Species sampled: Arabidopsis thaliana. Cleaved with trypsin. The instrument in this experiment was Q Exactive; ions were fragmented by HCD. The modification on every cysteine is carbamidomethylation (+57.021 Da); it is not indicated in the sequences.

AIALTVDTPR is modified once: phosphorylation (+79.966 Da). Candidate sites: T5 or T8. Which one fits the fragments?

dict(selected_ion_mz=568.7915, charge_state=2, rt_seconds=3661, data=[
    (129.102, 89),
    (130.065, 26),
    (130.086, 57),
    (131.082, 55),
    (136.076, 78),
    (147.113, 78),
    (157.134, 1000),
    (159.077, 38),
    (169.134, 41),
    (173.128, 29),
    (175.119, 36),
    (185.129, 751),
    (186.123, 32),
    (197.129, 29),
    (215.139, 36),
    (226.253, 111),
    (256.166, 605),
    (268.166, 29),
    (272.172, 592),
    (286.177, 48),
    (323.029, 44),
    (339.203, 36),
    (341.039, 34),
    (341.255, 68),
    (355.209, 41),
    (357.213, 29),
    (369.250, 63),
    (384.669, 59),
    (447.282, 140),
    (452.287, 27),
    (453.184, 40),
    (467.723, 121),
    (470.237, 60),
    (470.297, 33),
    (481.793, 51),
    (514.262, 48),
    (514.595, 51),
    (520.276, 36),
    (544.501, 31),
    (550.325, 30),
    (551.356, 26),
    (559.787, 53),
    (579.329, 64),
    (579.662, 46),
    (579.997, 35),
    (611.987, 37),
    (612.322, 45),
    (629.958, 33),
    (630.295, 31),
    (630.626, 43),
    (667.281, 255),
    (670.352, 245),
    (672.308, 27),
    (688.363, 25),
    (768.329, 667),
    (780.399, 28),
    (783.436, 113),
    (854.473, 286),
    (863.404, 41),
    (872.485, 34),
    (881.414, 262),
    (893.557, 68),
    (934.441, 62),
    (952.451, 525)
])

The peptide is AIALTVDT[+79.9663]PR; the site is T8. T8 accounts for y3 at 453.184, b5 at 470.297 and y5 at 667.281, which T5 cannot do.

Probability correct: 0.99
Fragment matches: 157.134 is a2; 175.119 is y1; 185.129 is b2; 197.129 is internal-LT-H2O; 215.139 is internal-LT; 256.166 is b3; 268.166 is internal-ALT-H2O; 272.172 is y2; 286.177 is internal-ALT; 341.255 is a4; 355.209 is y3-H3PO4; 369.250 is b4; 384.669 is y6²⁺; 452.287 is b5-H2O; 453.184 is y3; 467.723 is y8-H2O²⁺; 470.237 is y4-H3PO4; 470.297 is b5; 551.356 is b6-H2O; 559.787 is precursor-H2O²⁺; 667.281 is y5; 670.352 is y6-H3PO4; 768.329 is y6; 783.436 is y7-H3PO4; 854.473 is y8-H3PO4; 863.404 is y7-H2O; 881.414 is y7; 934.441 is y8-H2O; 952.451 is y8